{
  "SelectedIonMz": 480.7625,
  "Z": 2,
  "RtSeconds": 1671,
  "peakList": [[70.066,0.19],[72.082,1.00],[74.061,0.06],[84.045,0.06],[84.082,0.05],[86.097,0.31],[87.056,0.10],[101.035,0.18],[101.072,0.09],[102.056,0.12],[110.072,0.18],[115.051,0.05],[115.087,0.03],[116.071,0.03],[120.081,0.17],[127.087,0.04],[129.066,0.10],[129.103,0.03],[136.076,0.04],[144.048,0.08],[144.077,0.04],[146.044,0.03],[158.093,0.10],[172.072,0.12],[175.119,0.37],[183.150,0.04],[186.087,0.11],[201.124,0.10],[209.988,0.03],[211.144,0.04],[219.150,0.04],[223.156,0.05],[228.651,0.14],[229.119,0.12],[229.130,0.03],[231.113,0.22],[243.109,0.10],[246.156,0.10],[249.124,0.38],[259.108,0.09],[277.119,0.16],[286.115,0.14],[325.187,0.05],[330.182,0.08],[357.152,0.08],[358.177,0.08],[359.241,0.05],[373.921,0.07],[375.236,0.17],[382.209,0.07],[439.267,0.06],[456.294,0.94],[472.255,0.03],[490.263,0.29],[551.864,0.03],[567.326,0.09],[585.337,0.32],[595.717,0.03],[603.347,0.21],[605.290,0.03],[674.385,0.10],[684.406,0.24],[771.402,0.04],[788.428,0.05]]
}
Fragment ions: y(1) +R (175.12), y(2) +A (246.16), y(3) +L (359.24), y(4) +P (456.29), y(4)²⁺ (228.65), y(5) +E (585.34), y(6) +V (684.41), b(2) +EF (277.12), y(1)-NH3 (158.09), y(2)-NH3 (229.13), y(4)-NH3 (439.27), y(5)-H2O (567.33), b(2)-H2O (259.11), b(3)-H2O (358.18), a(1) (102.06), a(2) (249.12), int PL-CO (183.15), int VE-CO (201.12), int PL (211.14), int VE (229.12), P immonium (70.07), V immonium (72.08), E-H2O immonium (84.05), L/I immonium (86.10), F immonium (120.08)
Peptide call: EFVEPLAR
How sure: 0.99
Alternatives: -
Chemical formula: C44H69N11O13 | Theoretical neutral mass: 959.5076 Da | Bonds covered: 6 of 7 | Protein match: 2-dehydro-3-deoxyphosphooctonate aldolase (kdsA, A0A0S4KWS8) | Protein's organism: Candidatus Nitrospira

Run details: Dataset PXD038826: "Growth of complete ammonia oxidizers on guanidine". The origin of the sample is Candidatus Nitrospira inopinata. Digestion protease: trypsin. Spectra were acquired by HCD fragmentation; the instrument was Q Exactive HF.